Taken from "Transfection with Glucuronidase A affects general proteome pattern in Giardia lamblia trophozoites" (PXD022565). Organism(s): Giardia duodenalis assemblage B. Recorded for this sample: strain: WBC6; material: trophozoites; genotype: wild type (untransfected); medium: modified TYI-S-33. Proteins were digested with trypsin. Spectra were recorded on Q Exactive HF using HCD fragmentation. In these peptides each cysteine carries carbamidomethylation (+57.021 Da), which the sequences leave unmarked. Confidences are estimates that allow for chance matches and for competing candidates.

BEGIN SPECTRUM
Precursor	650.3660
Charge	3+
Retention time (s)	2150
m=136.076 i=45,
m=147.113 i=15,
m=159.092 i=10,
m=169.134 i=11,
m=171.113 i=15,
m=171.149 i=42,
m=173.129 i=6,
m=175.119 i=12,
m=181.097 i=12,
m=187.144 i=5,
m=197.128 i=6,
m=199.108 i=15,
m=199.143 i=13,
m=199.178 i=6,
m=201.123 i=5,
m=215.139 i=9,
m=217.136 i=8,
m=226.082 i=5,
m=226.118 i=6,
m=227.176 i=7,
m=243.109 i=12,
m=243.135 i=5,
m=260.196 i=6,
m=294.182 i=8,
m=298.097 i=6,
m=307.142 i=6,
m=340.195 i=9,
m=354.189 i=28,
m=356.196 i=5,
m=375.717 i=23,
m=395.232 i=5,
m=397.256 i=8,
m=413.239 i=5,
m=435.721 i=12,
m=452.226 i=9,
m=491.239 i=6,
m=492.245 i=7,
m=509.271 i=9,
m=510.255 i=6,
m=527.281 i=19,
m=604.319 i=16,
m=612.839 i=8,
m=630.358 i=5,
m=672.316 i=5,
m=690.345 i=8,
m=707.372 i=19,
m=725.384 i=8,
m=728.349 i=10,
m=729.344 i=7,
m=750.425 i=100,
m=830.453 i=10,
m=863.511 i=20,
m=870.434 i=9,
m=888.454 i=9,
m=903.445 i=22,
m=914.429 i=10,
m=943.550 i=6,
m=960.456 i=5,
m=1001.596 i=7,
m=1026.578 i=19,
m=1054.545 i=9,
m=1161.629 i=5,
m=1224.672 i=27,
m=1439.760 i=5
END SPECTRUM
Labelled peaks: 147.113 [y1], 260.196 [y2], 397.256 [y3], 750.425 [y6], 375.717 [y6(2+)], 863.511 [y7], 1026.578 [y8], 1224.672 [y10], 612.839 [y10(2+)], 1439.760 [y12], 199.143 [b2], 604.319 [y10-NH3(2+)], 171.149 [a2], 169.134 [internal VP-CO], 171.113 [internal PT-CO], 181.097 [internal PT-H2O], 187.144 [internal TI-CO], 197.128 [internal VP], 199.108 [internal PT], 215.139 [internal TI], 226.118 [internal PQ], 413.239 [internal PTIT], 491.239 [internal PQQH], 527.281 [internal PTITN], 136.076 [Y immonium]
Likeliest peptide: VVPTITNPTYLPQQHIK, probability 99%
PTMs: none | Molecular formula: C90H145N23O25 | Precursor error: -1.0 ppm | Explained intensity: 57% | Bond coverage: 9 of 16 | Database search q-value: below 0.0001 | Neutral mass: 1948.076 Da